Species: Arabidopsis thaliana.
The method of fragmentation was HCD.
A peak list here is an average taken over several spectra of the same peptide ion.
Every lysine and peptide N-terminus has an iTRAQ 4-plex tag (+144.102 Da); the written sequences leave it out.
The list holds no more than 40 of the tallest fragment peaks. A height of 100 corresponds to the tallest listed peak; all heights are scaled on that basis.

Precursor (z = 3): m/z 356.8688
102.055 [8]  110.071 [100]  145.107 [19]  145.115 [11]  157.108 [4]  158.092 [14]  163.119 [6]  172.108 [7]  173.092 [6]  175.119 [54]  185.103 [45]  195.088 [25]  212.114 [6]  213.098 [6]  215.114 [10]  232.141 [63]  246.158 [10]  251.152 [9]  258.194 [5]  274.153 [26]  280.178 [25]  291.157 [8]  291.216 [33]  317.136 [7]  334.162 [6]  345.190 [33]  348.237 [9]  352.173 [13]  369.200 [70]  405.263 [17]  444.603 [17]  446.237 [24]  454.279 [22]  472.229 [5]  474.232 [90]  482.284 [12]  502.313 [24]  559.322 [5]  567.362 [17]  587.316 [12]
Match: EAELIHGR
Reliability: confident
Modifications: only the fixed ones
Calculated monoisotopic mass: 1067.5845 Da
Matched intensity: 73%
Bond coverage: 7 of 7
Peak assignments: 102.055 Imm-E, 110.071 Imm-H, 145.107 tag ion, 157.108 y1-H2O, 158.092 y1-NH3, 175.119 y1, 185.103 y3(2+), 195.088 int(HG), 215.114 y2-NH3, 232.141 y2, 246.158 a1, 251.152 int(IH), 274.153 b1, 345.190 b2, 352.173 y3-NH3, 369.200 y3, 446.237 a3, 474.232 b3, 482.284 y4, 559.322 a4, 587.316 b4